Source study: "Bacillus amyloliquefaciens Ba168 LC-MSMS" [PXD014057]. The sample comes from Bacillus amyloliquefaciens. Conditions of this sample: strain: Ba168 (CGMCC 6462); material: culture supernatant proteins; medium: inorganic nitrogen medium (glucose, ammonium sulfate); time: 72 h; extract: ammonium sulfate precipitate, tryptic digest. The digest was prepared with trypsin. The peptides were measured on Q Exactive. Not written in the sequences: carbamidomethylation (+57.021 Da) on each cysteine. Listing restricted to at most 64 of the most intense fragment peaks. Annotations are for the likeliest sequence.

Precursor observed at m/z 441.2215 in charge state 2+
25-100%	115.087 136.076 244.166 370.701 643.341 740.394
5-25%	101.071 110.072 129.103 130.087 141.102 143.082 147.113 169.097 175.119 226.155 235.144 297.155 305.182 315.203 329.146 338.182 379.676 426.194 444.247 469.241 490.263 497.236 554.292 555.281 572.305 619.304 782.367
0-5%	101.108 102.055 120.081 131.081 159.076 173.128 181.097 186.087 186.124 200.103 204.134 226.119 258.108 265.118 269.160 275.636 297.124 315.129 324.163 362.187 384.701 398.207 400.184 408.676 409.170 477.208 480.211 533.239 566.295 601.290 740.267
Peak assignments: y1 147.113; y2 204.134; y3 305.182; y5 490.263; y6 619.304; y7 782.367; y1-18 129.103; y1-17 130.087; y2-18 186.124; y6-18 601.290; a2 235.144; immonium Q 101.071; immonium K 101.108; immonium E 102.055; immonium Y 136.076
Candidate: VYEGQTGK [99%]
PTMs: none; Formula: C38H60N10O14; Monoisotopic mass: 880.4290 Da; Error: -0.7 ppm; Intensity explained: 22%; Bonds covered: 6 of 7; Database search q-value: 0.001; Order not fixed by the main ion series: G4-Q5